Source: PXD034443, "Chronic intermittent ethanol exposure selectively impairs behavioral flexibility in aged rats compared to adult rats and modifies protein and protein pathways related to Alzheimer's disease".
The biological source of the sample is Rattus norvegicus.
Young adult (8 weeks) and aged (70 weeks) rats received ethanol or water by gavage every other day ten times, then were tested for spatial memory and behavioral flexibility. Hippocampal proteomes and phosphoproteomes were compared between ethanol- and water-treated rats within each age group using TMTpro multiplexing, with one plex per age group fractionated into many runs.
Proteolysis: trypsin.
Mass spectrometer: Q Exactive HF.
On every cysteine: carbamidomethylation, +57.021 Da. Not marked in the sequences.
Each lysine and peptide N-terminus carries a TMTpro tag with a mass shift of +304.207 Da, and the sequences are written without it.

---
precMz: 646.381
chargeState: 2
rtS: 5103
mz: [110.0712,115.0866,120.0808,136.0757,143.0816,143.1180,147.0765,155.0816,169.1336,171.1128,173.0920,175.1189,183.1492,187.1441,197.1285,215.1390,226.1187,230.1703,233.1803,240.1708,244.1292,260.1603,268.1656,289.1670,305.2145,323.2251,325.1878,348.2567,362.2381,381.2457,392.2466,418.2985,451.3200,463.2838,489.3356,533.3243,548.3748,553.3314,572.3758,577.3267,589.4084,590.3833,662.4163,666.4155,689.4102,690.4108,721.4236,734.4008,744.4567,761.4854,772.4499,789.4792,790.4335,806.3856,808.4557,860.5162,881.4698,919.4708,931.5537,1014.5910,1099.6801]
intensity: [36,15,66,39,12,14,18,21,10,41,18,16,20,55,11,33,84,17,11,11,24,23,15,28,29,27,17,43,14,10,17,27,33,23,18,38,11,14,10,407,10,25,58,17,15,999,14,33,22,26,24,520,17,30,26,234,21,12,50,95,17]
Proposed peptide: SANLVAATLGA
Reliability: confident
Chemical formula: C50[13C]7H99N13[15N]2O18
Intensity explained: 78%
Backbone bonds with an ion: 9 of 10
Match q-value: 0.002
From protein: Hexokinase-1 (Hk1, P05708)
Protein's organism: Rattus norvegicus
Precursor neutral mass: 1290.747 Da
Marked peaks: internal AA-CO 115.0866, internal AA 143.0816, internal VA-CO 143.1180, y2 147.0765, internal AT-H2O 155.0816, internal VA 171.1128, internal AT 173.0920, internal TL-CO 187.1441, internal TL-H2O 197.1285, internal TL 215.1390, internal AAT-H2O 226.1187, internal AAT 244.1292, y3 260.1603, tag ion 305.2145, b1 392.2466, b2 463.2838, b3 577.3267, a4 662.4163, b4 690.4108, a5 761.4854, b5-NH3 772.4499, b5 789.4792, b6 860.5162, b7 931.5537, b8-H2O 1014.5910